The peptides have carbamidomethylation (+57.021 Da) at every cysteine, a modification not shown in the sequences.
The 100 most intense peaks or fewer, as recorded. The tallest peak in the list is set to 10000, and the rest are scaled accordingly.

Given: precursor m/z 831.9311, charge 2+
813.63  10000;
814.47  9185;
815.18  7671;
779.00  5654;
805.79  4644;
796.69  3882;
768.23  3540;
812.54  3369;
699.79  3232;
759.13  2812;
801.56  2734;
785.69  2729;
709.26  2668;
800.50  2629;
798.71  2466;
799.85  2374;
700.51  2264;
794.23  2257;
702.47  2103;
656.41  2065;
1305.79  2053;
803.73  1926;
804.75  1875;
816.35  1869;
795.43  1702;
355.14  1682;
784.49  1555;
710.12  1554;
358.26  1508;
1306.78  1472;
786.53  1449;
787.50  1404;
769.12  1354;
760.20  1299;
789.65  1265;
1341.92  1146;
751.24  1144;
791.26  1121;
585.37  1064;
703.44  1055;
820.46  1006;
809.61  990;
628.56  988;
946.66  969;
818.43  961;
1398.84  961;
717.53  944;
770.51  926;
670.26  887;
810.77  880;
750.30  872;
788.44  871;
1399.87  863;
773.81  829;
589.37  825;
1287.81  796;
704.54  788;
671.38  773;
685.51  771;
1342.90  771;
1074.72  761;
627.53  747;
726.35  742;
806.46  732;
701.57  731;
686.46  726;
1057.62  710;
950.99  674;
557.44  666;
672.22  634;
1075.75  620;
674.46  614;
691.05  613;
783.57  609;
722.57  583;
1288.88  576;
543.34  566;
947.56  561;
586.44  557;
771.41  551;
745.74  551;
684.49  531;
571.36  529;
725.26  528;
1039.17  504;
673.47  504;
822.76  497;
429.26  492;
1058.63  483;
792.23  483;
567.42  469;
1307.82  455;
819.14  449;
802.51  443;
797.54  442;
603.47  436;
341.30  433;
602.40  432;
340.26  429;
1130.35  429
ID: [+27.9949]-VHGPGIQSGTTNKPNK
Probability: 85%
Calculated mass: 1661.8485 Da
Mass error: -0.5 ppm
Protein's organism: Homo sapiens
Residues the ladder does not order: P4-I6, S8-K13, P14-K16
Fragment ions:
340.26 → y3-H2O
341.30 → y3-NH3
358.26 → y3
571.36 → b6-H2O
589.37 → b6
684.49 → y6-NH3
699.79 → y14(2+)
717.53 → b7
768.23 → y15(2+)
784.49 → y7-H2O
946.66 → y9
947.56 → y9 M+1
1057.62 → y10-NH3
1058.63 → y10-NH3 M+1
1074.72 → y10
1075.75 → y10 M+1
1305.79 → b13
1306.78 → b13 M+1
1341.92 → y13
1342.90 → y13 M+1
1398.84 → y14
1399.87 → y14 M+1

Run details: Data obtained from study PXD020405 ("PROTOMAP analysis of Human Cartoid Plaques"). The sample was sourced from Homo sapiens. Conditions of this sample: material: carotid atherosclerotic plaque tissue; clinical group: carotid atherosclerosis; method: SDS-PAGE in-gel tryptic digest, label-free LC-MS/MS; fraction: gel band 1. enzyme=trypsin. Method used for fragmentation: CID. Expect fragment mass errors of up to 0.5 m/z.